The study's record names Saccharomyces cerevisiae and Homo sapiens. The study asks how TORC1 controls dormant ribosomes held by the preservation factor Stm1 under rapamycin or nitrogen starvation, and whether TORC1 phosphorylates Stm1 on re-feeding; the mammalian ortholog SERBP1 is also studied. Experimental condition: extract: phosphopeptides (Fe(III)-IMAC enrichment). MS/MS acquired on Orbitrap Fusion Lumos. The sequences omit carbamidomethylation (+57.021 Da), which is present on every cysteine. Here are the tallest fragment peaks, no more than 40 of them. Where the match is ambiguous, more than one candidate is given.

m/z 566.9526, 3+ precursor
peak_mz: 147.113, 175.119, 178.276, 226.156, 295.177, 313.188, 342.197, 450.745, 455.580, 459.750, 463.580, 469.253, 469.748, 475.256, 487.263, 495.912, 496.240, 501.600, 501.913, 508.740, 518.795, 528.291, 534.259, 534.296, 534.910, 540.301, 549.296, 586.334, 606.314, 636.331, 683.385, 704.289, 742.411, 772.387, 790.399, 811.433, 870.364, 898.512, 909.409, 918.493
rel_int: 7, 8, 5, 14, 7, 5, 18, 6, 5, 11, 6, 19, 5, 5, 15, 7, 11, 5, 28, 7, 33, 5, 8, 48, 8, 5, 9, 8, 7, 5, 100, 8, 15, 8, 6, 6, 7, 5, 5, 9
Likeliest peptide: HRSS[Phospho]VGPSKPVSQPR
Certainty: tentative
Other candidates: HRS[Phospho]SVGPSKPVSQPR (tentative)
These differ only in where the modification sits.
Measured neutral mass: 1697.836 Da
Peak identities under the best match: 175.119 (y1); 487.263 (y4); 586.334 (y5); 683.385 (y6); 342.197 (y6++); 898.512 (y8); 704.289 (b6); 508.740 (b9++); 469.253 (y4-H2O); 772.387 (y14-H2O++); 549.296 (b5-H3PO4); 606.314 (b6-H3PO4); 790.399 (b8-H3PO4); 870.364 (b8-H2O); 918.493 (b9-H3PO4); 459.750 (b9-H3PO4++); 534.296 (prec-H3PO4+++); 226.156 (int KP); 295.177 (int PSK-H2O); 313.188 (int PSK)